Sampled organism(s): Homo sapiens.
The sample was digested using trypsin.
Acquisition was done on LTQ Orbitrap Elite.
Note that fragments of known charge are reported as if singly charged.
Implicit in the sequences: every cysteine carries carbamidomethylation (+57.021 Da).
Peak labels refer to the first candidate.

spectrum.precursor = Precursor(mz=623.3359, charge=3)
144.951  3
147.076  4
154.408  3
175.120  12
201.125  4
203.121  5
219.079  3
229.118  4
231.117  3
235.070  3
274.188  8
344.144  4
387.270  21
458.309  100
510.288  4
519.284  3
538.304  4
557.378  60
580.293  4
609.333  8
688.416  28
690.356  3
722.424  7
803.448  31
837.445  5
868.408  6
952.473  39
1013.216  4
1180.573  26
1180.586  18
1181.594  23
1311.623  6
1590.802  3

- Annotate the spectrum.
  y4: 458.309
y5: 557.378
b9: 952.473
y7: 803.448
y6: 688.416
b11 isotope: 1181.594
y3: 387.270
b11: 1180.586
y1: 175.120
y2: 274.188
b6: 609.333
b7: 722.424
b12: 1311.623
b8: 837.445
int. MV-CO: 203.121
int. LDD: 344.144
a2: 147.076
b5: 538.304
int. SL: 201.125
int. LD: 229.118
int. MV: 231.117

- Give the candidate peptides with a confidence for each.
  #1 SSLIHALDDLDMVAIVR (confidence 0.99)

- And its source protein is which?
  X-ray repair cross-complementing protein 5 (XRCC5, P13010), residues 378 to 394.